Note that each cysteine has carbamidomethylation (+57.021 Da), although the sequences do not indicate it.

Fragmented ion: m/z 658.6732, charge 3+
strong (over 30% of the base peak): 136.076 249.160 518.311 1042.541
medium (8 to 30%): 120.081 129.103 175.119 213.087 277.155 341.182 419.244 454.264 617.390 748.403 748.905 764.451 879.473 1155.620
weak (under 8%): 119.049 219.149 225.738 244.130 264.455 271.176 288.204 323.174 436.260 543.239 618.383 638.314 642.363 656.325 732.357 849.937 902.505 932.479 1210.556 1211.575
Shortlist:
  YLSDPDKIYDFVVMLR, 0.99
Elemental formula: C92H140N20O26S; Monoisotopic mass: 1972.9968 Da; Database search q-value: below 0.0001; From protein: glutathione transferase (A0A3Q7HGQ5); Species: Solanum lycopersicum
Assignments:
136.08,imm. Y
249.16,a2
1042.54,y8
518.31,y4
1155.62,y9
764.45,y6
341.18,int PDK
879.47,y7
120.08,imm. F
277.16,b2
419.24,y3
175.12,y1
454.26,int PDKI
748.91,y12²⁺ 13C
213.09,int DP
748.40,y12²⁺
642.36,y10²⁺
932.48,b8
1210.56,b10
244.13,int DK
732.36,int PDKIYD
271.18,y2-NH3
288.20,y2

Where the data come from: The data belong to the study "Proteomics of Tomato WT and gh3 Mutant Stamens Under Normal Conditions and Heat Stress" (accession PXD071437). The analysed material came from Solanum lycopersicum. The sample: strain: Micro-Tom; material: stamens from 10 mm floral buds. The enzyme used for digestion was trypsin. Tandem mass spectra were obtained on Q Exactive.